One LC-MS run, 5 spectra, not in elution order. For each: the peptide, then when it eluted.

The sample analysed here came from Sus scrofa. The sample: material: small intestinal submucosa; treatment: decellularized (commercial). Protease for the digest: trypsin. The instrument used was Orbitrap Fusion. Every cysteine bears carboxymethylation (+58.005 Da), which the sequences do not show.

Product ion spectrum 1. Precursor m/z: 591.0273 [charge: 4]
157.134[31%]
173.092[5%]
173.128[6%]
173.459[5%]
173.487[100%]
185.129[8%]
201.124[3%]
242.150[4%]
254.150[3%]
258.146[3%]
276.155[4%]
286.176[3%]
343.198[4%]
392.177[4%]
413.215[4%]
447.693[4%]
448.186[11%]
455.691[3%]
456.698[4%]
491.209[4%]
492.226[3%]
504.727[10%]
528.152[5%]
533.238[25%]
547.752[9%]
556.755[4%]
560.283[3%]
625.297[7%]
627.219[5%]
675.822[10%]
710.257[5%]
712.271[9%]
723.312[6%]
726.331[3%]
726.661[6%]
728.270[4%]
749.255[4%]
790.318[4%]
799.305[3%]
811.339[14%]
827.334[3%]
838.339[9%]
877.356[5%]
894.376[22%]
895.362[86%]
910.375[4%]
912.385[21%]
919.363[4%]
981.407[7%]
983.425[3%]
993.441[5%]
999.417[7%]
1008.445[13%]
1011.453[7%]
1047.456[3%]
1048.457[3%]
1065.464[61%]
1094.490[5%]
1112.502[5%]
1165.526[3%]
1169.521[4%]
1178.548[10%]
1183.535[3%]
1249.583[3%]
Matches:
1) ALCNHDVTVTAIGIGDM(+31.99)FHEK - 0.90
Assigned peaks:
a2	157.13
int TA	173.09
int VT-CO	173.13
b2	185.13
int VT	201.12
int AIG	242.15
y2-H2O	258.15
y2	276.16
int TAI	286.18
int TAIG	343.20
y3	413.22
b8-H2O^2	447.69
y7^2	448.19
b8^2	456.70
y8^2	504.73
int CNHD	528.15
y9^2	533.24
b10-H2O^2	547.75
b10^2	556.76
y4	560.28
y11^2	625.30
y12^2	675.82
b6	712.27
y5	723.31
y19^3	726.33
y19^3 iso1	726.66
b7	811.34
y6	838.34
y7-H2O	877.36
b8-H2O	894.38
y7	895.36
b8	912.39
b9-H2O	993.44
y8	1008.45
b9	1011.45
y9-H2O	1047.46
y9-H2O iso1	1048.46
y9	1065.46
b10-H2O	1094.49
b10	1112.50
b11-H2O	1165.53
y10	1178.55
b11	1183.54
y11	1249.58
RT (min): 76.3

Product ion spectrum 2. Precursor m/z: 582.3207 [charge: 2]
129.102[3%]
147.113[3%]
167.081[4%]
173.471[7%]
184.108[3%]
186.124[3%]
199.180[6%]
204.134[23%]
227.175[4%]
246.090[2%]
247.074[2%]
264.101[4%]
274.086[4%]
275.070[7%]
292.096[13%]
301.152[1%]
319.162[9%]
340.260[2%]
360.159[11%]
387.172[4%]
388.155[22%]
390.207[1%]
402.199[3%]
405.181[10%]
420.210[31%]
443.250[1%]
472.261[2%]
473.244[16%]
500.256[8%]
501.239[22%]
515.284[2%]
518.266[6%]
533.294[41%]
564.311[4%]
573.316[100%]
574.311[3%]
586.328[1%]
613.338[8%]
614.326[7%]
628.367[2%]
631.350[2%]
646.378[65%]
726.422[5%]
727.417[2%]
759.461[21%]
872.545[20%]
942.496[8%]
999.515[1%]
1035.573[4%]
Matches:
1) QM(+31.99)LIIITDGK - 0.90
Assigned peaks:
y1-H2O	129.10
y1	147.11
y2-H2O	186.12
int LI-CO	199.18
y2	204.13
int LI	227.18
a2	264.10
b2-H2O	274.09
b2-NH3	275.07
b2	292.10
y3-H2O	301.15
y3	319.16
int LII	340.26
b3-H2O	387.17
b3-NH3	388.16
int M(+31.99)LI	390.21
y4-H2O	402.20
b3	405.18
y4	420.21
int IITD	443.25
b4-H2O	500.26
b4-NH3	501.24
y5-H2O	515.28
b4	518.27
y5	533.29
precursor-H2O^2	573.32
b5-H2O	613.34
b5-NH3	614.33
y6-H2O	628.37
b5	631.35
y6	646.38
b6-H2O	726.42
y7	759.46
y8	872.55
b8-H2O	942.50
b9-H2O	999.52
y9	1035.57
RT (min): 60.7

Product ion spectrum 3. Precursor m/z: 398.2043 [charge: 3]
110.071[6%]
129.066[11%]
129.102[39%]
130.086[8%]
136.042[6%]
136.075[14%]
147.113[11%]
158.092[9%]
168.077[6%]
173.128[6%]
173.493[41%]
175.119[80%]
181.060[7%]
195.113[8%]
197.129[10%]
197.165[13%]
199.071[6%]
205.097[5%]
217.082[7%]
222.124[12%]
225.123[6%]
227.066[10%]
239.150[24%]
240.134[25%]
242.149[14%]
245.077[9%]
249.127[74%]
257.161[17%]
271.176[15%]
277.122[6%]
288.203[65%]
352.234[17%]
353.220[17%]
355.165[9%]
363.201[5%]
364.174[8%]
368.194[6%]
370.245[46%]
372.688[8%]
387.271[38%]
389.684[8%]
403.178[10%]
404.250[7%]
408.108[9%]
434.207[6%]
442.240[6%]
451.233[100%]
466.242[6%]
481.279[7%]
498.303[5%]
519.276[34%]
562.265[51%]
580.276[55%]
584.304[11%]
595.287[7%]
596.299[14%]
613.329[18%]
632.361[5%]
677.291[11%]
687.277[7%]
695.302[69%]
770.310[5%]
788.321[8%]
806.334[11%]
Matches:
1) KQLQDEM(+31.99)LR - 0.90
Assigned peaks:
y1-NH3	158.09
y1	175.12
int DE-CO	217.08
int DE-H2O	227.07
b2-H2O	239.15
b2-NH3	240.13
int QL	242.15
int DE	245.08
int M(+31.99)L-CO	249.13
b2	257.16
y2-NH3	271.18
int M(+31.99)L	277.12
y2	288.20
b3-H2O	352.23
b3-NH3	353.22
b3	370.25
y6-H2O^2	403.18
int DEM(+31.99)	408.11
y3-NH3	434.21
y3	451.23
b4-NH3	481.28
b4	498.30
y4-H2O	562.27
y4	580.28
b5-NH3	596.30
b5	613.33
y5-H2O	677.29
y5	695.30
y6-NH3	806.33
RT (min): 17.7

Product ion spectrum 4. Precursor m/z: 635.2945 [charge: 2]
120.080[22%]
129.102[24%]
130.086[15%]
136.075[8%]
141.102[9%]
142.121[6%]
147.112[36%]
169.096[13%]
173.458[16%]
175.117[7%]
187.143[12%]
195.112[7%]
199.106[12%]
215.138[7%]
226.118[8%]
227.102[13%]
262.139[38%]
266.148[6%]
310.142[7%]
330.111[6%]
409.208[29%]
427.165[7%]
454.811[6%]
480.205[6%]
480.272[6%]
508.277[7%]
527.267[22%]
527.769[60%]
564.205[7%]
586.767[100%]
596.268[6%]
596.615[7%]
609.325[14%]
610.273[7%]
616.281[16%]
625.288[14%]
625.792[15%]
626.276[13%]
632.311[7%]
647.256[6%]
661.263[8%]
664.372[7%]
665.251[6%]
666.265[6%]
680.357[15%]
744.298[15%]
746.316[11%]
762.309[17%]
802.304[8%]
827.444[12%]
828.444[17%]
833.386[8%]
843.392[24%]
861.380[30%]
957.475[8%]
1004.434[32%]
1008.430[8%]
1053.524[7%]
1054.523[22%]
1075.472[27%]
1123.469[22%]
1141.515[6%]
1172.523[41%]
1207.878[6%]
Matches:
1) PPACYATVFDK - 0.99
Assigned peaks:
immonium F	120.08
y1-H2O	129.10
y1-NH3	130.09
immonium Y	136.08
int PA-CO	141.10
y1	147.11
int PA	169.10
b2	195.11
y2	262.14
b3	266.15
int PAC	330.11
y3	409.21
b4	427.17
y4	508.28
y10^2	586.77
y5	609.33
b6	661.26
y6	680.36
b7-H2O	744.30
b7	762.31
a8	833.39
b8	861.38
y8	1004.43
b9	1008.43
y9	1075.47
b10	1123.47
y10	1172.52
RT (min): 63.0

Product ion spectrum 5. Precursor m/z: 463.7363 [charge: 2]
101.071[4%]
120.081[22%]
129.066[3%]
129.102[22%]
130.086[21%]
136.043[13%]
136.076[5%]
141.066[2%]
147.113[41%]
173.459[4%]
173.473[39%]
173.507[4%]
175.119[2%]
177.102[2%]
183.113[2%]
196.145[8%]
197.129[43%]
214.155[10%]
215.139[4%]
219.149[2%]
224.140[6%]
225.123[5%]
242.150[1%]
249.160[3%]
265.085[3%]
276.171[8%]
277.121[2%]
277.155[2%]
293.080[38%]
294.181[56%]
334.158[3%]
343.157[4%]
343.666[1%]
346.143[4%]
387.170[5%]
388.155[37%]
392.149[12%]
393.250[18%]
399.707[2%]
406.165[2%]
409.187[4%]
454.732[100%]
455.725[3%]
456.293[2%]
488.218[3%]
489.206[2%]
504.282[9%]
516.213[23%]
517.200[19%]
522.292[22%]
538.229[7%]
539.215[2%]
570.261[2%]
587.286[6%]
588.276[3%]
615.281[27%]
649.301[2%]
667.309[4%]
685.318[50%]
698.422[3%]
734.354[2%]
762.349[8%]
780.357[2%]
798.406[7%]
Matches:
1) QLM(+31.99)EVFK - 0.90
Assigned peaks:
a1	101.07
immonium F	120.08
y1-H2O	129.10
y1-NH3	130.09
y1	147.11
a2	214.16
b2-H2O	224.14
b2-NH3	225.12
b2	242.15
int M(+31.99)E-CO	265.09
y2-H2O	276.17
int LM(+31.99)	277.12
y2-NH3	277.16
int M(+31.99)E	293.08
y2	294.18
y5-H2O^2	334.16
b3-H2O	387.17
b3-NH3	388.16
int M(+31.99)EV	392.15
y3	393.25
y6^2	399.71
int LM(+31.99)E	406.17
precursor-H2O^2	454.73
y4-H2O	504.28
b4-H2O	516.21
b4-NH3	517.20
y4	522.29
int M(+31.99)EVF	539.22
b5-H2O	615.28
y5-H2O	667.31
y5	685.32
b6-H2O	762.35
b6	780.36
y6	798.41
RT (min): 38.3